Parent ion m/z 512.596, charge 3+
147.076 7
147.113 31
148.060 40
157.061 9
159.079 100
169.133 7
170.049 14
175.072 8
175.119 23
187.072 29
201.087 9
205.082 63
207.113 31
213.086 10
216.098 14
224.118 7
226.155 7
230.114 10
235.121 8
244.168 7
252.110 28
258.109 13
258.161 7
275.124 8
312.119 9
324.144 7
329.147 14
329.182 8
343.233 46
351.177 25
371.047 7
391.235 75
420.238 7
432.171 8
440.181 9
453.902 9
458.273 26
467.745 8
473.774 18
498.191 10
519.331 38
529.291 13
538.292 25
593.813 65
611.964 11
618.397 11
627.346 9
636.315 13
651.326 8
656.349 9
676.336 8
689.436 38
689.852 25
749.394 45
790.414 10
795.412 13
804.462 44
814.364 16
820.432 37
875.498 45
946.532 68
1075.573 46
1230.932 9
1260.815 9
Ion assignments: 147.076 -> internal-SS-CO, 147.113 -> y1+, 157.061 -> internal-SS-H2O, 159.079 -> b2+, 175.072 -> internal-SS, 187.072 -> internal-AD, 201.087 -> internal-EA, 216.098 -> internal-SQ, 226.155 -> internal-KP, 230.114 -> internal-QE-CO, 258.109 -> internal-QE, 329.147 -> internal-QEA, 391.235 -> y3+, 432.171 -> internal-SSQE, 473.774 -> y9++, 519.331 -> y4+, 529.291 -> y10-H2O++, 538.292 -> y10++, 593.813 -> y11-NH3++, 618.397 -> y5+, 689.436 -> y6+, 804.462 -> y7+, 875.498 -> y8+, 946.532 -> y9+, 1075.573 -> y10+
Best match: SASSQEAADAVKPFK (0.99)
Molecular formula: C66H106N18O24
Calculated monoisotopic mass: 1534.7627 Da
Share of listed intensity explained: 54%
Backbone bonds with an ion: 10 of 14
Measured neutral mass: 1534.766 Da
Order not fixed by the main ion series: S1-A2, S3-Q5, P13-F14

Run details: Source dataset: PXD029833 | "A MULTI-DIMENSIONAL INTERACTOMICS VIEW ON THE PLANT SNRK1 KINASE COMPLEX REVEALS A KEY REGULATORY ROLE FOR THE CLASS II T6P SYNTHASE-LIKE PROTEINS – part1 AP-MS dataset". The sample analysed here came from Arabidopsis thaliana. The study maps the protein interaction landscape of the plant SnRK1 kinase complex in Arabidopsis. This part holds affinity purification–mass spectrometry runs of GSrhino-tagged SnRK1 subunits and interactors, expressed in cell cultures or seedlings, with some experiments using DSP cross-linking or digitonin. Digestion: trypsin.